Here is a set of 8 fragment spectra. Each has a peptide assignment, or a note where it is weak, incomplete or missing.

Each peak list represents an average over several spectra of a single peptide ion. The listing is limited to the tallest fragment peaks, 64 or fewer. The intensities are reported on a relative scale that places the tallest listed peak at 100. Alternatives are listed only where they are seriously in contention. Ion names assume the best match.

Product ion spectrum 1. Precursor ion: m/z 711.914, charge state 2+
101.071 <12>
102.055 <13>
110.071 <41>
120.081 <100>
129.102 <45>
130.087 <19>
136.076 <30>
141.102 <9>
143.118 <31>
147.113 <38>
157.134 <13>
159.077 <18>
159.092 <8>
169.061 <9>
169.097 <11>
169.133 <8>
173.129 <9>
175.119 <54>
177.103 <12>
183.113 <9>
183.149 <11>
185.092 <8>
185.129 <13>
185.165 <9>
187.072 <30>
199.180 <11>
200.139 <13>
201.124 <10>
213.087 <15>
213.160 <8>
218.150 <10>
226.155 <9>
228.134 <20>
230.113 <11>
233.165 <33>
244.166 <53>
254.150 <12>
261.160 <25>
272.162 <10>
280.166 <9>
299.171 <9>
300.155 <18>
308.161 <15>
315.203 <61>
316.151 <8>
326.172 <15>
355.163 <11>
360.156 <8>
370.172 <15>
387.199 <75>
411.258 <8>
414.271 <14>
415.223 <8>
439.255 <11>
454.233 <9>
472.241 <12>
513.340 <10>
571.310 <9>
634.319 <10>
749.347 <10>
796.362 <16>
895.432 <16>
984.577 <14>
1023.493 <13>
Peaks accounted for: 147.11 is y1, 244.17 is y2, 315.20 is y3, 414.27 is y4, 513.34 is y5, 984.58 is y10, 213.09 is b2, 326.17 is b3, 439.26 is b4, 129.10 is y1-H2O, 130.09 is y1-NH3, 226.16 is y2-H2O, 308.16 is b3-H2O, 185.09 is a2, 411.26 is a4, 316.15 is internal N(+0.98)SL, 415.22 is internal N(+0.98)SLV
Peptide matches:
  Q(-17.03)TLLGN(+0.98)SLVVVAPK (firm, 99%)

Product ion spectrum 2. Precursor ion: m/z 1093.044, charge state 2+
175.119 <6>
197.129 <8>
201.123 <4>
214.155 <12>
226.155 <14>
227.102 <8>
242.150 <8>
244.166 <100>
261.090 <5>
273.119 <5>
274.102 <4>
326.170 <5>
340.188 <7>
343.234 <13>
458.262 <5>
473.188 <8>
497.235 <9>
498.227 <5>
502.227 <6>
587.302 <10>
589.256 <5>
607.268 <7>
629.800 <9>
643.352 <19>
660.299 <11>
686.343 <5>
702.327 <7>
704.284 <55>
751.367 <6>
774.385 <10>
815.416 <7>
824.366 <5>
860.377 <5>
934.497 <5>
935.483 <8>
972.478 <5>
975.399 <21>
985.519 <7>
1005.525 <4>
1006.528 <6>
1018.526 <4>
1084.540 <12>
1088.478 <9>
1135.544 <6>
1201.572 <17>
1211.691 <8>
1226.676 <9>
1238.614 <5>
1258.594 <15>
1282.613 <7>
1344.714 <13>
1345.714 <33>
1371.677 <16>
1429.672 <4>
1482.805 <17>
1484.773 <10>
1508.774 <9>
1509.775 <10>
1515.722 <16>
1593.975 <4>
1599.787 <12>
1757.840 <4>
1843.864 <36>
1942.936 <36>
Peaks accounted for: 751.37 is y6, 935.48 is y8, 1006.53 is y9, 1345.71 is y12, 1508.77 is y13, 972.48 is y17²⁺, 242.15 is b2, 326.17 is b3-NH3, 497.24 is b5-NH3, 660.30 is b6-NH3, 214.16 is a2, 1084.54 is p-NH3²⁺, 1509.78 is y13 M+1
Peptide matches:
  QITGNYYPELAALN(+0.98)VENFK (fair, 65%)
  QITGNYYPELAALNVEN(+0.98)FK (speculative, 20%)
  QITGN(+0.98)YYPELAALNVENFK (speculative, 5%)

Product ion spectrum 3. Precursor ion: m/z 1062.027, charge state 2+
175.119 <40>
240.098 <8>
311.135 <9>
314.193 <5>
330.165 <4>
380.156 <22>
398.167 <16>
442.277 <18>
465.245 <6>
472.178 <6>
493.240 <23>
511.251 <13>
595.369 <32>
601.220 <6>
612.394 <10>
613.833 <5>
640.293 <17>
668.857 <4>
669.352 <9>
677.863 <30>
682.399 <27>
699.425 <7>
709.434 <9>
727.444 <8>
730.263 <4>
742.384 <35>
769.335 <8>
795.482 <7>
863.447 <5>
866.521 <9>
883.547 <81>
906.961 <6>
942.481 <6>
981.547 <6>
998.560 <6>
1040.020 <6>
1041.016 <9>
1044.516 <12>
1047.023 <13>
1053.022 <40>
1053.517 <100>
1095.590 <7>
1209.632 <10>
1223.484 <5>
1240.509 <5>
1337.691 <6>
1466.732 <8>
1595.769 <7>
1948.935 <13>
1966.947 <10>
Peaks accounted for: 175.12 is y1, 612.39 is y5, 699.43 is y6, 883.55 is y8, 613.83 is y11²⁺, 677.86 is y12²⁺, 742.38 is y13²⁺, 863.45 is y15²⁺, 906.96 is y16²⁺, 942.48 is y17²⁺, 240.10 is b2, 311.14 is b3, 398.17 is b4, 511.25 is b5, 640.29 is b6, 769.34 is b7, 1240.51 is b11, 1948.94 is b18, 314.19 is y2-NH3, 595.37 is y5-NH3, 682.40 is y6-NH3, 795.48 is y7-NH3, 866.52 is y8-NH3, 981.55 is y9-NH3, 1095.59 is y10-NH3, 1209.63 is y11-NH3, 1337.69 is y12-NH3, 668.86 is y12-H2O²⁺, 669.35 is y12-NH3²⁺, 1466.73 is y13-NH3, 1595.77 is y14-NH3, 380.16 is b4-H2O, 493.24 is b5-H2O, 1223.48 is b11-NH3, 1053.02 is p-H2O²⁺, 1053.52 is p-NH3²⁺, 330.17 is internal SLE, 472.18 is internal QNND
Peptide matches:
  Q(-17.03)QASLEEQNNDALSPAIRR (firm, 99%)

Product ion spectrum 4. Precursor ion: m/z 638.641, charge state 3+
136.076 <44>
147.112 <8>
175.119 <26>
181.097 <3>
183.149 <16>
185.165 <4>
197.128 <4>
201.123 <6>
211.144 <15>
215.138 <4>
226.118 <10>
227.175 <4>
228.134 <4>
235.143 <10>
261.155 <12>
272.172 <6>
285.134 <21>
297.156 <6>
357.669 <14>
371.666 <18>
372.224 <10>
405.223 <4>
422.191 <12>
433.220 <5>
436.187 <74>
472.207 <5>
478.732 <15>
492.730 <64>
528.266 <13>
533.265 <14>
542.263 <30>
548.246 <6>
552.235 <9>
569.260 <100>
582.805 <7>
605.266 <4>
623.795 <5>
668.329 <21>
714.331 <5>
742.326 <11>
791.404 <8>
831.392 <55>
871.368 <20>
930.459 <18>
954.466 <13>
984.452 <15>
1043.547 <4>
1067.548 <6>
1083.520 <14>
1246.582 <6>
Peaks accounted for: 175.12 is y1, 472.21 is y3, 569.26 is y4, 285.13 is y4²⁺, 668.33 is y5, 831.39 is y6, 930.46 is y7, 1043.55 is y8, 433.22 is b4, 548.25 is b5, 605.27 is b6, 742.33 is b7, 371.67 is b7²⁺, 871.37 is b8, 436.19 is b8²⁺, 984.45 is b9, 492.73 is b9²⁺, 1083.52 is b10, 542.26 is b10²⁺, 1246.58 is b11, 623.80 is b11²⁺, 552.24 is y4-NH3, 197.13 is a2, 405.22 is a4, 714.33 is a7, 136.08 is Imm-Y
Peptide matches:
  Q(-17.03)LAHDGHELVYVPC(+57.02)HR (firm, 99%)

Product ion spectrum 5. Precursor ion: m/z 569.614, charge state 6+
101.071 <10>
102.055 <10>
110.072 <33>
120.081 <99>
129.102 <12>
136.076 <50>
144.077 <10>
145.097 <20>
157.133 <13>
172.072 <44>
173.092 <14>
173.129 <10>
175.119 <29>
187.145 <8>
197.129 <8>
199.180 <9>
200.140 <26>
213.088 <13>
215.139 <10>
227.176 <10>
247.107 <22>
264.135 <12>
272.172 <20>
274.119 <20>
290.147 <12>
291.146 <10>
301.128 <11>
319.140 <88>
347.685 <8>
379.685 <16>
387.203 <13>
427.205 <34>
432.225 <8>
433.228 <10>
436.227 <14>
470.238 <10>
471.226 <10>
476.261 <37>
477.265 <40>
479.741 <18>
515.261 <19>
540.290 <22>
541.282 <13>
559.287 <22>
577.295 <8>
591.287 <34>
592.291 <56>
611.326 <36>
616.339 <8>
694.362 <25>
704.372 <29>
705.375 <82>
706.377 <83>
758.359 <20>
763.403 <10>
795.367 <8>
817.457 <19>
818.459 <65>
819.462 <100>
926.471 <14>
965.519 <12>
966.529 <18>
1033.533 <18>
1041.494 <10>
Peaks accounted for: 175.12 is y1, 290.15 is y2, 427.21 is y3, 540.29 is y4, 611.33 is y5, 758.36 is y6, 379.69 is y6²⁺, 436.23 is y7²⁺, 479.74 is y8²⁺, 515.26 is y9²⁺, 577.30 is b5, 694.36 is y6-CH4SO, 347.69 is y6-CH4SO²⁺, 471.23 is y8-NH3²⁺, 965.52 is y9-CH4SO, 274.12 is b2-H2O, 387.20 is b3-H2O, 559.29 is b5-H2O, 101.07 is a1, 264.14 is a2, 102.06 is Imm-E, 110.07 is Imm-H, 136.08 is Imm-Y
Peptide matches:
  QYITALNIIHYMHDKYSYEASLM(+15.99)ALHDR (good, 90%)

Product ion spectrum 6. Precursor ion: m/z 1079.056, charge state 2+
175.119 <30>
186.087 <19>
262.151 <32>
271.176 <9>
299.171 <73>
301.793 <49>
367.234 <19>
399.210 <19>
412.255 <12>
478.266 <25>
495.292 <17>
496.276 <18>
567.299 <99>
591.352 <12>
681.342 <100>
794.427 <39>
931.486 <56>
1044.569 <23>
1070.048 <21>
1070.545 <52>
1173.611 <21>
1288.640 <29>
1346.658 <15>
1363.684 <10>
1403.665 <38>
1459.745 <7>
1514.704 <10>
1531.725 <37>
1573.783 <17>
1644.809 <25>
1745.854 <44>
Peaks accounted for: 175.12 is y1, 262.15 is y2, 399.21 is y3, 567.30 is y5, 681.34 is y6, 794.43 is y7, 931.49 is y8, 1044.57 is y9, 1173.61 is y10, 1288.64 is y11, 1403.67 is y12, 1531.73 is y13, 1644.81 is y14, 1745.85 is y15, 186.09 is b2, 299.17 is b3, 412.26 is b4, 1363.68 is b12, 1514.70 is y13-NH3, 495.29 is b5-H2O, 496.28 is b5-NH3, 1346.66 is b12-NH3, 1459.75 is b13-NH3, 1573.78 is b14-NH3, 271.18 is a3, 1070.05 is p-H2O²⁺, 1070.55 is p-NH3²⁺
Peptide matches:
  QGLITLQDDELHINPAHSR (firm, 99%)

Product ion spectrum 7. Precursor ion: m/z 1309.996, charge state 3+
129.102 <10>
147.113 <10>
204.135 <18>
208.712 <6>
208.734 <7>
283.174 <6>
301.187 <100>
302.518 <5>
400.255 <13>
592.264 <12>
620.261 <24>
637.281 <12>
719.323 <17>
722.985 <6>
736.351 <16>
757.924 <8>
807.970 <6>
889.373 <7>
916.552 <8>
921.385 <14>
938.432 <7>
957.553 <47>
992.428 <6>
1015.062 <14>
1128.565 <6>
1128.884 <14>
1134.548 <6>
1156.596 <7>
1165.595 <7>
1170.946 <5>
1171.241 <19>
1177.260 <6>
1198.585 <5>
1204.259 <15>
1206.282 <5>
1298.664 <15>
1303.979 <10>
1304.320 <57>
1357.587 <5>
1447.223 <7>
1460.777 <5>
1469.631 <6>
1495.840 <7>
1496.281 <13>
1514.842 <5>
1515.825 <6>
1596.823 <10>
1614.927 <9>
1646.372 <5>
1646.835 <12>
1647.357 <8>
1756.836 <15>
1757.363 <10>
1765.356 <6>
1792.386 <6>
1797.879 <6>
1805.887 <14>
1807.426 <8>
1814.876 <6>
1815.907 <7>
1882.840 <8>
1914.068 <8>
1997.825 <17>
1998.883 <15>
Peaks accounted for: 147.11 is y1, 204.14 is y2, 301.19 is y3, 400.26 is y4, 1495.84 is y15, 1914.07 is y19, 957.55 is y19²⁺, 1015.06 is y20²⁺, 1596.82 is y31²⁺, 1646.37 is y32²⁺, 637.28 is b5, 736.35 is b6, 938.43 is b8, 129.10 is y1-H2O, 283.17 is y3-H2O, 1156.60 is y23-NH3²⁺, 620.26 is b5-NH3, 719.32 is b6-NH3, 921.39 is b8-NH3, 992.43 is b9-NH3, 1469.63 is b13-NH3, 1882.84 is b17-NH3, 1997.83 is b18-NH3, 1805.89 is b34-NH3²⁺, 1303.98 is p-H2O³⁺, 1304.32 is p-NH3³⁺
Peptide matches:
  QGQWHVSDASNYLLNADDPAHIALRPSATSLAQVPGK (good, 90%)

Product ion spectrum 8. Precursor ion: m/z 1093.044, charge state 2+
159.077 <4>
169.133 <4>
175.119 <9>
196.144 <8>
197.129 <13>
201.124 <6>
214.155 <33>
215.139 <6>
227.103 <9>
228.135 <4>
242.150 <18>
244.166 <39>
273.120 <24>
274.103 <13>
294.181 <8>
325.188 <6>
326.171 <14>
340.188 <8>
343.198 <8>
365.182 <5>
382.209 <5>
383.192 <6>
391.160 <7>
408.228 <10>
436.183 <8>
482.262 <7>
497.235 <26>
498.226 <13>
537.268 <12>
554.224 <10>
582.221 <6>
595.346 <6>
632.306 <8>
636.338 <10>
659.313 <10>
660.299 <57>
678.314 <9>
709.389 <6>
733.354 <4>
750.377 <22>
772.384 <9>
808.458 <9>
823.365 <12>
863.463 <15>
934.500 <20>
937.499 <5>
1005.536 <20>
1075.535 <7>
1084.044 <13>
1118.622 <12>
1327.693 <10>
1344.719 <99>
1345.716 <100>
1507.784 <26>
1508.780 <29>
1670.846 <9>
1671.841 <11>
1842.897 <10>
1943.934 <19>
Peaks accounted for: 294.18 is y2, 408.23 is y3, 537.27 is y4, 636.34 is y5, 750.38 is y6, 863.46 is y7, 934.50 is y8, 1005.54 is y9, 1118.62 is y10, 1344.72 is y12, 1507.78 is y13, 1670.85 is y14, 1842.90 is y16, 1943.93 is y17, 242.15 is b2, 343.20 is b3, 678.31 is b6, 733.35 is y6-NH3, 1327.69 is y12-NH3, 325.19 is b3-H2O, 326.17 is b3-NH3, 382.21 is b4-H2O, 383.19 is b4-NH3, 497.24 is b5-H2O, 660.30 is b6-H2O, 823.37 is b7-H2O, 214.16 is a2, 1084.04 is p-H2O²⁺, 159.08 is internal TG, 197.13 is internal IT-H2O, 215.14 is internal IT, 227.10 is internal PE, 228.14 is internal LN, 274.10 is internal TGN(+0.98), 340.19 is internal PEL, 391.16 is internal ENF, 482.26 is internal PELAA, 595.35 is internal PELAAL, 1345.72 is y12 M+1, 1508.78 is y13 M+1, 1671.84 is y14 M+1
Peptide matches:
  QITGN(+0.98)YYPELAALNVENFK (firm, 99%)

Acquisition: Sample source (organism): Escherichia coli. How were the ions fragmented? By HCD.